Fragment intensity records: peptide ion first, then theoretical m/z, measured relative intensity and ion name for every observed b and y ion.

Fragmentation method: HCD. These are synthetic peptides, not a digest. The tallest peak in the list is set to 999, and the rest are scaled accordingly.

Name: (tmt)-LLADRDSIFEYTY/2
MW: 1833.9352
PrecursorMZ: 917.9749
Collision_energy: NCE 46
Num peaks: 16
182.081 450 y1
283.129 270 y2
343.254 999 b1
456.338 529 b2
457.269 240 b6 2+
500.785 140 b7 2+
527.375 290 b3
557.327 50 b8 2+
630.861 50 b9 2+
642.402 420 b4
695.382 50 b10 2+
798.503 20 b5
913.530 50 b6
1000.562 30 b7
1113.646 10 b8
1193.547 30 y9

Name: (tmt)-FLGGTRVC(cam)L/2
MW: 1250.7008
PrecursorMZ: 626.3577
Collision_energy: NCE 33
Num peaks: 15
132.102 110 y1
292.133 689 y2
377.239 999 b1
391.201 70 y3
431.261 779 b6 2+
480.795 190 b7 2+
490.323 549 b2
547.344 240 b3
560.810 390 b8 2+
604.366 470 b4
648.350 20 y5
705.413 150 b5
762.393 609 y7
861.514 30 b6
875.477 589 y8

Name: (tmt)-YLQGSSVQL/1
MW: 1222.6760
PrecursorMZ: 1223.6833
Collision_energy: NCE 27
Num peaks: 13
260.160 40 y2
359.229 10 y3
393.234 340 b1
506.318 470 b2
590.314 20 y6
634.376 809 b3
691.398 280 b4
718.373 100 y7
778.430 440 b5
831.457 120 y8
865.462 659 b6
964.530 999 b7
1092.589 839 b8

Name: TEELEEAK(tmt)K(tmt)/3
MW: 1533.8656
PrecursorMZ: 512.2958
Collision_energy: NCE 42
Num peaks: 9
231.098 999 b2
360.140 270 b3
367.270 170 y2 2+
376.276 559 y1
402.789 500 y3 2+
467.310 559 y4 2+
531.832 899 y5 2+
588.374 509 y6 2+
652.895 380 y7 2+